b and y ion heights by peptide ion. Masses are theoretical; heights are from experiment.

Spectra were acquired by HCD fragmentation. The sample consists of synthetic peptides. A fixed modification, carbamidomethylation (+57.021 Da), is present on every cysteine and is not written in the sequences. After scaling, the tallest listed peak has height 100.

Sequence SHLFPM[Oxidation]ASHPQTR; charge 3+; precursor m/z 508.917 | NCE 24
<mz>175.12</mz><i>1</i> = y1;
<mz>225.10</mz><i>77</i> = b2;
<mz>251.14</mz><i>4</i> = y4++;
<mz>319.67</mz><i>1</i> = y5++;
<mz>338.18</mz><i>37</i> = b3;
<mz>363.19</mz><i>1</i> = y6++;
<mz>365.17</mz><i>4</i> = b6++;
<mz>398.71</mz><i>1</i> = y7++;
<mz>400.69</mz><i>2</i> = b7++;
<mz>472.22</mz><i>2</i> = y8++;
<mz>485.25</mz><i>9</i> = b4;
<mz>501.28</mz><i>37</i> = y4;
<mz>512.74</mz><i>8</i> = b9++;
<mz>520.75</mz><i>100</i> = y9++;
<mz>594.28</mz><i>71</i> = y10++;
<mz>638.34</mz><i>12</i> = y5;
<mz>650.83</mz><i>80</i> = y11++;
<mz>725.37</mz><i>4</i> = y6;
<mz>729.34</mz><i>1</i> = b6;
<mz>796.41</mz><i>5</i> = y7;
<mz>1040.49</mz><i>5</i> = y9

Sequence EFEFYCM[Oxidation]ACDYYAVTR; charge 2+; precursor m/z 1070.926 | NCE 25
<mz>175.12</mz><i>14</i> = y1;
<mz>276.17</mz><i>67</i> = y2;
<mz>277.12</mz><i>29</i> = b2;
<mz>375.24</mz><i>37</i> = y3;
<mz>406.16</mz><i>44</i> = b3;
<mz>446.27</mz><i>55</i> = y4;
<mz>553.23</mz><i>16</i> = b4;
<mz>609.34</mz><i>35</i> = y5;
<mz>713.28</mz><i>36</i> = y11++;
<mz>716.29</mz><i>17</i> = b5;
<mz>772.40</mz><i>23</i> = y6;
<mz>794.82</mz><i>31</i> = y12++;
<mz>868.35</mz><i>43</i> = y13++;
<mz>876.32</mz><i>8</i> = b6;
<mz>887.43</mz><i>30</i> = y7;
<mz>932.87</mz><i>14</i> = y14++;
<mz>1006.40</mz><i>3</i> = y15++;
<mz>1023.36</mz><i>7</i> = b7;
<mz>1047.46</mz><i>55</i> = y8;
<mz>1094.40</mz><i>9</i> = b8;
<mz>1118.49</mz><i>71</i> = y9;
<mz>1265.53</mz><i>50</i> = y10;
<mz>1425.56</mz><i>100</i> = y11;
<mz>1532.52</mz><i>4</i> = b11;
<mz>1588.62</mz><i>57</i> = y12;
<mz>1695.58</mz><i>4</i> = b12;
<mz>1735.69</mz><i>15</i> = y13;
<mz>1766.62</mz><i>3</i> = b13;
<mz>1865.69</mz><i>4</i> = b14

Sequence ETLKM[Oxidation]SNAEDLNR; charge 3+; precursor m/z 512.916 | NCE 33
<mz>175.12</mz><i>29</i> = y1;
<mz>231.10</mz><i>7</i> = b2;
<mz>289.16</mz><i>25</i> = y2;
<mz>402.25</mz><i>43</i> = y3;
<mz>517.27</mz><i>100</i> = y4;
<mz>597.28</mz><i>10</i> = y10++;
<mz>646.32</mz><i>52</i> = y5;
<mz>653.82</mz><i>4</i> = y11++;
<mz>717.35</mz><i>37</i> = y6;
<mz>820.39</mz><i>5</i> = b7;
<mz>918.43</mz><i>6</i> = y8;
<mz>1065.46</mz><i>5</i> = y9

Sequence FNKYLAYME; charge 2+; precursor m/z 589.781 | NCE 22
<mz>148.06</mz><i>55</i> = y1;
<mz>262.12</mz><i>15</i> = b2;
<mz>279.10</mz><i>100</i> = y2;
<mz>369.20</mz><i>1</i> = b6++;
<mz>390.21</mz><i>7</i> = b3;
<mz>442.16</mz><i>26</i> = y3;
<mz>450.73</mz><i>16</i> = b7++;
<mz>513.20</mz><i>19</i> = y4;
<mz>516.25</mz><i>15</i> = y8++;
<mz>516.25</mz><i>15</i> = b8++;
<mz>553.28</mz><i>8</i> = b4;
<mz>626.29</mz><i>4</i> = y5;
<mz>666.36</mz><i>29</i> = b5;
<mz>737.40</mz><i>35</i> = b6;
<mz>789.35</mz><i>6</i> = y6;
<mz>900.46</mz><i>87</i> = b7;
<mz>917.44</mz><i>21</i> = y7;
<mz>1031.49</mz><i>40</i> = y8;
<mz>1031.50</mz><i>40</i> = b8

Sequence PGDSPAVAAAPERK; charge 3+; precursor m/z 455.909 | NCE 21
<mz>147.11</mz><i>6</i> = y1;
<mz>152.11</mz><i>3</i> = y2++;
<mz>155.08</mz><i>8</i> = b2;
<mz>265.16</mz><i>22</i> = y4++;
<mz>270.11</mz><i>4</i> = b3;
<mz>300.68</mz><i>19</i> = y5++;
<mz>336.20</mz><i>16</i> = y6++;
<mz>357.14</mz><i>6</i> = b4;
<mz>371.71</mz><i>35</i> = y7++;
<mz>421.25</mz><i>7</i> = y8++;
<mz>505.29</mz><i>7</i> = y10++;
<mz>525.23</mz><i>40</i> = b6;
<mz>529.31</mz><i>100</i> = y4;
<mz>600.35</mz><i>35</i> = y5;
<mz>606.32</mz><i>17</i> = y12++;
<mz>610.31</mz><i>4</i> = b13++;
<mz>624.30</mz><i>36</i> = b7;
<mz>634.83</mz><i>55</i> = y13++;
<mz>671.38</mz><i>45</i> = y6;
<mz>695.34</mz><i>29</i> = b8;
<mz>742.42</mz><i>30</i> = y7;
<mz>766.37</mz><i>20</i> = b9;
<mz>837.41</mz><i>4</i> = b10

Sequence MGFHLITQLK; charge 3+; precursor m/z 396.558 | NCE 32
<mz>147.11</mz><i>58</i> = y1;
<mz>189.07</mz><i>5</i> = b2;
<mz>237.10</mz><i>2</i> = b4++;
<mz>260.20</mz><i>58</i> = y2;
<mz>388.26</mz><i>16</i> = y3;
<mz>400.71</mz><i>1</i> = b7++;
<mz>426.77</mz><i>100</i> = y7++;
<mz>473.20</mz><i>11</i> = b4;
<mz>489.30</mz><i>93</i> = y4;
<mz>500.30</mz><i>6</i> = y8++;
<mz>528.81</mz><i>21</i> = y9++;
<mz>586.28</mz><i>6</i> = b5;
<mz>602.39</mz><i>85</i> = y5;
<mz>699.36</mz><i>2</i> = b6;
<mz>715.47</mz><i>69</i> = y6;
<mz>852.53</mz><i>12</i> = y7

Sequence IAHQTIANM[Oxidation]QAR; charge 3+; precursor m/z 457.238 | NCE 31
<mz>175.12</mz><i>36</i> = y1;
<mz>185.13</mz><i>5</i> = b2;
<mz>246.16</mz><i>37</i> = y2;
<mz>261.13</mz><i>6</i> = y4++;
<mz>276.15</mz><i>12</i> = b5++;
<mz>318.15</mz><i>11</i> = y5++;
<mz>322.19</mz><i>39</i> = b3;
<mz>374.21</mz><i>49</i> = y3;
<mz>450.25</mz><i>22</i> = b4;
<mz>521.25</mz><i>33</i> = y4;
<mz>551.29</mz><i>100</i> = b5;
<mz>635.29</mz><i>54</i> = y5;
<mz>664.38</mz><i>20</i> = b6;
<mz>706.33</mz><i>47</i> = y6;
<mz>735.41</mz><i>13</i> = b7;
<mz>849.46</mz><i>6</i> = b8

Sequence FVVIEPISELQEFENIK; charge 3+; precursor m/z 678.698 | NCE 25
<mz>147.11</mz><i>15</i> = y1;
<mz>247.14</mz><i>57</i> = b2;
<mz>260.20</mz><i>5</i> = y2;
<mz>346.21</mz><i>25</i> = b3;
<mz>374.24</mz><i>18</i> = y3;
<mz>454.23</mz><i>7</i> = y7++;
<mz>459.30</mz><i>17</i> = b4;
<mz>503.28</mz><i>22</i> = y4;
<mz>510.77</mz><i>16</i> = y8++;
<mz>588.34</mz><i>48</i> = b5;
<mz>618.81</mz><i>6</i> = y10++;
<mz>650.35</mz><i>59</i> = y5;
<mz>685.39</mz><i>19</i> = b6;
<mz>723.88</mz><i>67</i> = y12++;
<mz>779.39</mz><i>100</i> = y6;
<mz>788.40</mz><i>22</i> = y13++;
<mz>798.48</mz><i>24</i> = b7;
<mz>844.94</mz><i>6</i> = y14++;
<mz>885.51</mz><i>7</i> = b8;
<mz>894.47</mz><i>9</i> = y15++;
<mz>907.45</mz><i>88</i> = y7;
<mz>1014.55</mz><i>45</i> = b9;
<mz>1020.54</mz><i>21</i> = y8;
<mz>1236.61</mz><i>20</i> = y10

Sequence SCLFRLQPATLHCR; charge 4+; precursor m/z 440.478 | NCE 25
<mz>175.12</mz><i>2</i> = y1;
<mz>236.61</mz><i>7</i> = y3++;
<mz>248.07</mz><i>24</i> = b2;
<mz>285.48</mz><i>1</i> = y7+++;
<mz>293.15</mz><i>3</i> = y4++;
<mz>328.17</mz><i>1</i> = y8+++;
<mz>332.67</mz><i>1</i> = b5++;
<mz>335.15</mz><i>6</i> = y2;
<mz>343.67</mz><i>4</i> = y5++;
<mz>361.15</mz><i>3</i> = b3;
<mz>379.19</mz><i>2</i> = y6++;
<mz>417.90</mz><i>5</i> = y10+++;
<mz>427.72</mz><i>30</i> = y7++;
<mz>453.24</mz><i>2</i> = b7++;
<mz>466.92</mz><i>40</i> = y11+++;
<mz>472.21</mz><i>19</i> = y3;
<mz>501.76</mz><i>1</i> = b8++;
<mz>504.61</mz><i>100</i> = y12+++;
<mz>537.28</mz><i>1</i> = b9++;
<mz>548.29</mz><i>1</i> = y9++;
<mz>557.96</mz><i>10</i> = y13+++;
<mz>585.29</mz><i>10</i> = y4;
<mz>587.81</mz><i>1</i> = b10++;
<mz>626.34</mz><i>2</i> = y10++;
<mz>664.32</mz><i>1</i> = b5;
<mz>686.34</mz><i>20</i> = y5;
<mz>699.87</mz><i>5</i> = y11++;
<mz>756.42</mz><i>1</i> = y12++;
<mz>757.38</mz><i>4</i> = y6;
<mz>777.41</mz><i>1</i> = b6;
<mz>836.43</mz><i>1</i> = y13++;
<mz>854.43</mz><i>6</i> = y7;
<mz>905.47</mz><i>1</i> = b7

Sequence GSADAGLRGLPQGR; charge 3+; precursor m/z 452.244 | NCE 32
<mz>145.06</mz><i>12</i> = b2;
<mz>175.12</mz><i>5</i> = y1;
<mz>216.10</mz><i>1</i> = b3;
<mz>229.13</mz><i>5</i> = y4++;
<mz>232.14</mz><i>2</i> = y2;
<mz>331.12</mz><i>2</i> = b4;
<mz>360.20</mz><i>2</i> = y3;
<mz>392.23</mz><i>2</i> = y7++;
<mz>402.16</mz><i>1</i> = b5;
<mz>448.77</mz><i>3</i> = y8++;
<mz>457.25</mz><i>23</i> = y4;
<mz>477.29</mz><i>30</i> = y9++;
<mz>512.80</mz><i>100</i> = y10++;
<mz>562.30</mz><i>2</i> = b12++;
<mz>570.32</mz><i>91</i> = y11++;
<mz>605.84</mz><i>78</i> = y12++;
<mz>627.36</mz><i>8</i> = y6;
<mz>649.35</mz><i>2</i> = y13++;
<mz>728.37</mz><i>1</i> = b8;
<mz>783.46</mz><i>1</i> = y7;
<mz>785.39</mz><i>1</i> = b9;
<mz>898.47</mz><i>1</i> = b10

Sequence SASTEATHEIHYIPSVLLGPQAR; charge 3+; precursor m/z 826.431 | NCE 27
<mz>159.08</mz><i>2</i> = b2;
<mz>175.12</mz><i>2</i> = y1;
<mz>471.27</mz><i>3</i> = y4;
<mz>519.31</mz><i>21</i> = y10++;
<mz>528.29</mz><i>20</i> = y5;
<mz>582.77</mz><i>48</i> = b11++;
<mz>641.37</mz><i>12</i> = y6;
<mz>664.30</mz><i>79</i> = b12++;
<mz>720.84</mz><i>63</i> = b13++;
<mz>754.46</mz><i>12</i> = y7;
<mz>769.37</mz><i>3</i> = b14++;
<mz>812.88</mz><i>2</i> = b15++;
<mz>862.42</mz><i>4</i> = b16++;
<mz>914.39</mz><i>3</i> = b9;
<mz>918.96</mz><i>9</i> = b17++;
<mz>940.56</mz><i>8</i> = y9;
<mz>966.03</mz><i>3</i> = y17++;
<mz>975.50</mz><i>7</i> = b18++;
<mz>1001.55</mz><i>3</i> = y18++;
<mz>1027.47</mz><i>7</i> = b10;
<mz>1037.61</mz><i>100</i> = y10;
<mz>1116.57</mz><i>2</i> = b21++;
<mz>1116.59</mz><i>2</i> = y20++;
<mz>1150.69</mz><i>7</i> = y11;
<mz>1160.11</mz><i>3</i> = y21++;
<mz>1164.53</mz><i>6</i> = b11;
<mz>1313.76</mz><i>2</i> = y12;
<mz>1327.59</mz><i>3</i> = b12;
<mz>1440.68</mz><i>13</i> = b13

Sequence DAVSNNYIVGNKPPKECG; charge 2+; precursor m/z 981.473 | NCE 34
<mz>187.07</mz><i>14</i> = b2;
<mz>236.07</mz><i>5</i> = y2;
<mz>286.14</mz><i>10</i> = b3;
<mz>365.11</mz><i>1</i> = y3;
<mz>373.17</mz><i>4</i> = b4;
<mz>493.21</mz><i>5</i> = y4;
<mz>590.26</mz><i>15</i> = y5;
<mz>601.26</mz><i>5</i> = b6;
<mz>687.31</mz><i>100</i> = y6;
<mz>764.32</mz><i>8</i> = b7;
<mz>815.41</mz><i>8</i> = y7;
<mz>838.91</mz><i>3</i> = y15++;
<mz>929.45</mz><i>2</i> = y8;
<mz>986.47</mz><i>18</i> = y9;
<mz>1085.54</mz><i>15</i> = y10;
<mz>1198.62</mz><i>8</i> = y11;
<mz>1361.69</mz><i>2</i> = y12

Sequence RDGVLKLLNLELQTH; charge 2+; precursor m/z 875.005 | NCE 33
<mz>156.08</mz><i>100</i> = y1;
<mz>257.12</mz><i>63</i> = y2;
<mz>272.14</mz><i>11</i> = b2;
<mz>329.16</mz><i>1</i> = b3;
<mz>385.18</mz><i>13</i> = y3;
<mz>391.75</mz><i>1</i> = b7++;
<mz>428.23</mz><i>8</i> = b4;
<mz>448.29</mz><i>3</i> = b8++;
<mz>498.27</mz><i>15</i> = y4;
<mz>505.31</mz><i>1</i> = b9++;
<mz>541.31</mz><i>15</i> = b5;
<mz>561.85</mz><i>3</i> = b10++;
<mz>626.37</mz><i>12</i> = b11++;
<mz>627.31</mz><i>6</i> = y5;
<mz>669.40</mz><i>17</i> = b6;
<mz>682.92</mz><i>7</i> = b12++;
<mz>740.39</mz><i>4</i> = y6;
<mz>746.95</mz><i>11</i> = b13++;
<mz>782.49</mz><i>12</i> = b7;
<mz>797.47</mz><i>8</i> = b14++;
<mz>854.44</mz><i>6</i> = y7;
<mz>895.57</mz><i>12</i> = b8;
<mz>967.52</mz><i>5</i> = y8;
<mz>1009.62</mz><i>9</i> = b9;
<mz>1080.60</mz><i>4</i> = y9;
<mz>1122.70</mz><i>7</i> = b10;
<mz>1208.70</mz><i>3</i> = y10;
<mz>1251.74</mz><i>27</i> = b11;
<mz>1364.83</mz><i>16</i> = b12;
<mz>1492.88</mz><i>24</i> = b13;
<mz>1593.93</mz><i>10</i> = b14